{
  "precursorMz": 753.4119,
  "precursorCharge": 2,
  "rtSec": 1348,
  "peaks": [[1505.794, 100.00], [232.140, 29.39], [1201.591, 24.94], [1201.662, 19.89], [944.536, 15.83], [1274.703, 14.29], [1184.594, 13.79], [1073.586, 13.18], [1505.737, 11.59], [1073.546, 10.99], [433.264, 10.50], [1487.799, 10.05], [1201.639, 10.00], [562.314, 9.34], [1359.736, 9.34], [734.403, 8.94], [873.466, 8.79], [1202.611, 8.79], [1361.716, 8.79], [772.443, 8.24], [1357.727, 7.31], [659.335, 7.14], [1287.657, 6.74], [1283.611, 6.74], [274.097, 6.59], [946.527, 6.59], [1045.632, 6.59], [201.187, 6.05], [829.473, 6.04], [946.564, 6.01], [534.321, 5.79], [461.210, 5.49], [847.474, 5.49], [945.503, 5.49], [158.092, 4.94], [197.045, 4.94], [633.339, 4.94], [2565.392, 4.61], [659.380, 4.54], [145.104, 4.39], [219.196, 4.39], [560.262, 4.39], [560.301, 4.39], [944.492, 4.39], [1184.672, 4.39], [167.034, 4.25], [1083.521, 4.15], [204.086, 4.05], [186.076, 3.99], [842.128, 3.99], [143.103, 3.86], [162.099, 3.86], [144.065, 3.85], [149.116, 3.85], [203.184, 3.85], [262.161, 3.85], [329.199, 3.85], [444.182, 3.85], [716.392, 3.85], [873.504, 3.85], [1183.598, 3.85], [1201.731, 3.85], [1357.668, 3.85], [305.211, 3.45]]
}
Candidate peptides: {"[iTRAQ8plex]-QEATLVVGGDGR": "firm"}
Modified residues: an iTRAQ 8-plex tag on the N-terminus; Taxon: Felis catus
Annotated peaks: [(158.09, "y1-NH3+"), (232.14, "y2+"), (305.21, "tag ion"), (433.26, "b1+"), (444.18, "y5-NH3+"), (461.21, "y5+"), (534.32, "a2+"), (562.31, "b2+"), (633.34, "b3+"), (659.34, "y7+"), (716.39, "b4-H2O+"), (734.40, "b4+"), (772.44, "y8+"), (829.47, "b5-H2O+"), (847.47, "b5+"), (873.47, "y9+"), (946.56, "b6+"), (1045.63, "b7+"), (1073.55, "y11+"), (1274.70, "b10+")]

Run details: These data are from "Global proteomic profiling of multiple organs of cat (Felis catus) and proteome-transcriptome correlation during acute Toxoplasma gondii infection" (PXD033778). Organism of origin: Felis catus. Sample details: time: 7 days post-infection. Proteolytic enzyme: trypsin. Instrument | TripleTOF 5600.